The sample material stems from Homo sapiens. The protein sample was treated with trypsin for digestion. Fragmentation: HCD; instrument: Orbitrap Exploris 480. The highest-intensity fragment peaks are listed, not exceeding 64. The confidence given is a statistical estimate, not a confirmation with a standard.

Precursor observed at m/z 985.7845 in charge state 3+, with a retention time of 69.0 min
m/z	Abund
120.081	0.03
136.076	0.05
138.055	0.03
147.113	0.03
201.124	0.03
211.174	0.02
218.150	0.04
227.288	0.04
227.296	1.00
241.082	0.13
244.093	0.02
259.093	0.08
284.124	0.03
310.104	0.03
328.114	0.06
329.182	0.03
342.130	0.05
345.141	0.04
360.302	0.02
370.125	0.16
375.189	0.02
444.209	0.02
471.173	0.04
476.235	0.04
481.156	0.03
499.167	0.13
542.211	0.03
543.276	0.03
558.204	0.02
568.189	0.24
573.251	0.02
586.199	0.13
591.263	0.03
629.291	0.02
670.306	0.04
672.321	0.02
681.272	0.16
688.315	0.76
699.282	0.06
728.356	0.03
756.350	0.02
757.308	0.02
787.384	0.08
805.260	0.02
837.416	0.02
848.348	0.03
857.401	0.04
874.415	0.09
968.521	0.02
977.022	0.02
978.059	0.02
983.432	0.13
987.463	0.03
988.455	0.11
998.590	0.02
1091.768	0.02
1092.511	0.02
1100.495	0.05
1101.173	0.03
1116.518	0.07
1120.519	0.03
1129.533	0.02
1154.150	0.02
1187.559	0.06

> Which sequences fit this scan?
(pyro)-QEEESLGQVTDQVEVNAQNSVPDEEAK
Probability: 99%

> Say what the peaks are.
y6 at 688.315 | b5-H2O at 568.189 | b3 at 370.125 | b6-H2O at 681.272 | b4 at 499.167 | b9 at 983.432 | b2 at 241.082 | b5 at 586.199 | y9 at 988.455 | y8 at 874.415 | EE internal at 259.093 | y7 at 787.384 | y10 at 1116.518 | y11 at 1187.559 | b6 at 699.282 | a3 at 342.130 | a4 at 471.173 | y6-H2O at 670.306 | y4 at 476.235 | TDQ internal at 345.141 | y2 at 218.150 | PDEEA internal at 542.211 | b4-H2O at 481.156 | y1 at 147.113 | y21-NH3^2 at 1120.519 | y3-H2O at 329.182 | y5 at 591.263 | y2-NH3 at 201.124 | DQ internal at 244.093 | a5 at 558.204 | QVTD internal at 444.209 | y5-H2O at 573.251 | y14-H2O^2 at 756.350

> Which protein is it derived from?
Caldesmon (CALD1, Q05682), residues 54 to 80.